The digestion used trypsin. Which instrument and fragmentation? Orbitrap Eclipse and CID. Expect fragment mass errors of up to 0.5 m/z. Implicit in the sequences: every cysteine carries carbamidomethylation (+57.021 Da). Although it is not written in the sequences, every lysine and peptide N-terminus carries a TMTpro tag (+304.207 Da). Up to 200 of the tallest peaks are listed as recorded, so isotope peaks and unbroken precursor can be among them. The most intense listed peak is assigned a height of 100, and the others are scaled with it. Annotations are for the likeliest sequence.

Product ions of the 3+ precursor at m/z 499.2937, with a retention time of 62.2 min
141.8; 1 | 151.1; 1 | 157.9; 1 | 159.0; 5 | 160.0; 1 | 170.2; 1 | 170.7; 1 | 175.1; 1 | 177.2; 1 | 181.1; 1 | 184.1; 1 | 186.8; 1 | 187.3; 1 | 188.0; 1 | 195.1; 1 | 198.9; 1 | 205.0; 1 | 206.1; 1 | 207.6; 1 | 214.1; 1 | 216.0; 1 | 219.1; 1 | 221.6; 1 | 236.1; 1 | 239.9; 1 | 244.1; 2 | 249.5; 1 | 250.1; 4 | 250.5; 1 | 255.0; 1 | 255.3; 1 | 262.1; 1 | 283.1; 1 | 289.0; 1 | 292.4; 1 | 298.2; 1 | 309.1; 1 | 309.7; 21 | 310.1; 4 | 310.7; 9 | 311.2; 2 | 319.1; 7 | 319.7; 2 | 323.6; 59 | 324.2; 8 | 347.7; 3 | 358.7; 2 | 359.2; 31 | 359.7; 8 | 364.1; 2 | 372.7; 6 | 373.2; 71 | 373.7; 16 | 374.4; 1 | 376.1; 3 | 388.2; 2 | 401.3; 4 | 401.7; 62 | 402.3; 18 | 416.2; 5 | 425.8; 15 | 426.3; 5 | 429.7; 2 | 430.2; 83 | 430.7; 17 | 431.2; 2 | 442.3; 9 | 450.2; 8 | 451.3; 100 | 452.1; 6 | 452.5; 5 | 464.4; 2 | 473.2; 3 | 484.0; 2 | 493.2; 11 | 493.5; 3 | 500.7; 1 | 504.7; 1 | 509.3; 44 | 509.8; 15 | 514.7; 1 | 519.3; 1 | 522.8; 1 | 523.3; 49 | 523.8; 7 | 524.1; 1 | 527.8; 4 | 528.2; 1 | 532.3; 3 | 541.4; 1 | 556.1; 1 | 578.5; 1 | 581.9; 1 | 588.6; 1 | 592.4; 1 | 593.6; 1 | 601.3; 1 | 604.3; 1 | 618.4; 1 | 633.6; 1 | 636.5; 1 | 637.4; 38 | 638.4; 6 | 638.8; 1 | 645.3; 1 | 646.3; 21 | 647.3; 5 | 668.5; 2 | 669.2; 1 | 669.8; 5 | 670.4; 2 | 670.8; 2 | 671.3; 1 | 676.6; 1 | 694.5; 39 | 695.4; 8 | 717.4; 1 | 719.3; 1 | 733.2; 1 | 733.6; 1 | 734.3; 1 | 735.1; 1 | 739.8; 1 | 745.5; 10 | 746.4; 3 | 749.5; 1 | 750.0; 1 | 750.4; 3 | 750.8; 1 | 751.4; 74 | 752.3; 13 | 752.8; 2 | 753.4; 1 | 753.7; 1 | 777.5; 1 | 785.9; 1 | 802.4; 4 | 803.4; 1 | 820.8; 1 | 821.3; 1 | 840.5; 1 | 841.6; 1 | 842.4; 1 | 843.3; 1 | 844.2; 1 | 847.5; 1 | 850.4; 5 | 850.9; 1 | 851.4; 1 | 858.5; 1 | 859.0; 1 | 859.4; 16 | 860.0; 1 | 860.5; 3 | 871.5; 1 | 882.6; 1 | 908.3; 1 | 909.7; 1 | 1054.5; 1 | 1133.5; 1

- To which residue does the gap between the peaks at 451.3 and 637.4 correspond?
  Peak-to-peak difference 186.1; matches tryptophan (W), residue mass 186.1.

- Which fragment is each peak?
  451.3 is y(1), 637.4 is y(2), 319.1 is y(2)(2+), 694.5 is y(3), 347.7 is y(3)(2+), 751.4 is y(4), 376.1 is y(4)(2+), 850.4 is y(5), 425.8 is y(5)(2+), 527.8 is y(7)(2+), 442.3 is b(1), 250.1 is b(2)(2+), 646.3 is b(3), 323.6 is b(3)(2+), 745.5 is b(4), 373.2 is b(4)(2+), 802.4 is b(5), 401.7 is b(5)(2+), 859.4 is b(6), 430.2 is b(6)(2+), 523.3 is b(7)(2+), 493.2 is parent-H2O(3+), 159.0 is immonium W, 638.4 is y(2) M+1, 647.3 is b(3) M+1, 695.4 is y(3) M+1, 746.4 is b(4) M+1, 752.3 is y(4) M+1, 803.4 is b(5) M+1

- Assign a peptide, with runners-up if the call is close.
  HGFVGGWK
Certainty: very high, 99%

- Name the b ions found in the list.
  b1, b2, b3, b4, b5, b6 and b7.

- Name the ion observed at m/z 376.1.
  It is y(4)(2+) at m/z 376.1: the last 4 residues (GGWK), charge 2+.

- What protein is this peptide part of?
  ATP synthase subunit a (atpB, A0ABY3X0U3), residues 142 to 149.

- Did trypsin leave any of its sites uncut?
  Missed cleavages: none.